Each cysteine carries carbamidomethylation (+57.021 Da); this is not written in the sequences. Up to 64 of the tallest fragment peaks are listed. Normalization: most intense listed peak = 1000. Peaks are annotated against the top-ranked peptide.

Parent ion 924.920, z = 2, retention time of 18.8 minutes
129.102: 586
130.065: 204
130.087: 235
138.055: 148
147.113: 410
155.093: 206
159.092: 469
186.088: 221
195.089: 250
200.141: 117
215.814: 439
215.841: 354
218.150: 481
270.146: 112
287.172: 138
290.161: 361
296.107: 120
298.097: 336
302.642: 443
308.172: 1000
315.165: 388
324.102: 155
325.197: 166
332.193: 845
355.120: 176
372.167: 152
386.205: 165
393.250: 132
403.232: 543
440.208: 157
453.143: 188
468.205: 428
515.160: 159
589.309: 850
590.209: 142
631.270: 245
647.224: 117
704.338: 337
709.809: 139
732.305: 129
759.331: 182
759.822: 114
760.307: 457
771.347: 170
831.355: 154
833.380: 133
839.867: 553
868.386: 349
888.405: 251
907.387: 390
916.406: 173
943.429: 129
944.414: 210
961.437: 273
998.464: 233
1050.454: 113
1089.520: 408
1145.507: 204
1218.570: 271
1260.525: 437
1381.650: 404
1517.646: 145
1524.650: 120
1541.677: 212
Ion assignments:
147.113: y1 +K
218.150: y2 +A
332.193: y3 +N
403.232: y4 +A
589.309: y5 +W
704.338: y6 +D
833.380: y7 +E
961.437: y8 +Q
1089.520: y9 +K
1218.570: y10 +E
1381.650: y11 +Y
1541.677: y12 +C
771.347: y12++
839.867: y13++ +H
868.386: y14++ +G
308.172: b3 +IGH
468.205: b4 +C
631.270: b5 +Y
760.307: b6 +E
888.405: b7 +K
1145.507: b9 +QE
1260.525: b10 +D
1517.646: b12 +WA
759.331: b12++
129.102: y1-H2O
130.087: y1-NH3
200.141: y2-H2O
315.165: y3-NH3
386.205: y4-NH3
943.429: y8-H2O
944.414: y8-NH3
1524.650: y12-NH3
831.355: y13-NH3++
290.161: b3-H2O
998.464: b8-H2O
440.208: a4
916.406: parent-NH3++
186.088: int(AN)
195.089: int(GH)
296.107: int(CY-CO)
298.097: int(HC)
324.102: int(CY)
355.120: int(GHC)
372.167: int(WAN)
453.143: int(CYE)
159.092: imm. W
Assignment: IGHCYEKQEDWANAK
Chance of being right: 0.99
Elemental formula: C80H117N23O26S | Monoisotopic mass: 1847.8261 Da | Explained intensity: 80% | Bonds covered: 14 of 14 | From protein: Stress-induced-phosphoprotein 1 (EmuJ_000264900, A0A087W2F4) | Taxon: Echinococcus multilocularis | Measured neutral mass: 1847.825 Da

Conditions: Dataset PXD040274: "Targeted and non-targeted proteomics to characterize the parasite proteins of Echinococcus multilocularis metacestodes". The sample under study is from Echinococcus multilocularis. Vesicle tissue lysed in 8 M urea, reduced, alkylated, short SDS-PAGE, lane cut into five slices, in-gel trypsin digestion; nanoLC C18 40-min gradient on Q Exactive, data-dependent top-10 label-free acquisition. Experimental condition: material: metacestode vesicle tissue; method: nanoLC C18, Q Exactive, data-dependent label-free. The proteins underwent trypsin digestion. Note that fragmentation was by HCD.